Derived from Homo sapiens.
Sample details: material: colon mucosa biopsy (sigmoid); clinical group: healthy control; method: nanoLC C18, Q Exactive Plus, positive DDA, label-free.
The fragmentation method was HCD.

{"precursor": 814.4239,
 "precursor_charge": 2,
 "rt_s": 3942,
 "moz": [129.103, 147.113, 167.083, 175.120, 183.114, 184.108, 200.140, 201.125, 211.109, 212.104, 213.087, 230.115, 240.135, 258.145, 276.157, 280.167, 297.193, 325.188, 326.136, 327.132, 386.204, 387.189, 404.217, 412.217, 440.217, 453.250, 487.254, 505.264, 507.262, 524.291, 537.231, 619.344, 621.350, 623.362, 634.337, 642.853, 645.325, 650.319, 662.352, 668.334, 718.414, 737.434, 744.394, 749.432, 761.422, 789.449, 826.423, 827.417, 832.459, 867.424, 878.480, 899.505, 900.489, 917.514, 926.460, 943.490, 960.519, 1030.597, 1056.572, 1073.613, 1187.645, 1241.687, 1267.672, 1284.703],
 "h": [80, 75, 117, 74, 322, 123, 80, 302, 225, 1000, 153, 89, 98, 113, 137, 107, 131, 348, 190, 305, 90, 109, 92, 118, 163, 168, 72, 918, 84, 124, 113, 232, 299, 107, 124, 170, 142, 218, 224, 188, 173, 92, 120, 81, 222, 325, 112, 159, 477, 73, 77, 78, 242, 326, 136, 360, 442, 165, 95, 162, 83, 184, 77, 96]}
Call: EVDPNIQAVR[+0.9840]TQEK
Confidence: 0.98
Modifications: citrullination on R10
Chemical formula: C68H114N20O26
Calculated mass: 1626.8213 Da
Share of listed intensity explained: 68%
Protein match: Keratin, type II cytoskeletal 8 (KRT8, P05787)
Protein's organism: Homo sapiens
Precursor neutral mass: 1626.833 Da
Peaks accounted for: 129.103 (y1-H2O) | 147.113 (y1) | 184.108 (int(PN-CO)) | 201.125 (a2) | 211.109 (b2-H2O) | 212.104 (int(PN)) | 213.087 (int(DP)) | 230.115 (int(TQ)) | 258.145 (y2-H2O) | 276.157 (y2) | 325.188 (int(PNI)) | 326.136 (b3-H2O) | 327.132 (int(DPN)) | 386.204 (y3-H2O) | 387.189 (y3-NH3) | 404.217 (y3) | 440.217 (int(DPNI)) | 453.250 (int(PNIQ)) | 487.254 (y4-H2O) | 505.264 (y4) | 524.291 (int(PNIQA)) | 537.231 (b5-H2O) | 634.337 (y11-NH3++) | 642.853 (y11++) | 645.325 (y5-NH3) | 650.319 (b6-H2O) | 662.352 (y5) | 668.334 (b6) | 744.394 (y6-NH3) | 761.422 (y6) | 832.459 (y7) | 867.424 (b8) | 943.490 (y8-NH3) | 960.519 (y8) | 1056.572 (y9-NH3) | 1073.613 (y9) | 1187.645 (y10) | 1267.672 (y11-NH3) | 1284.703 (y11)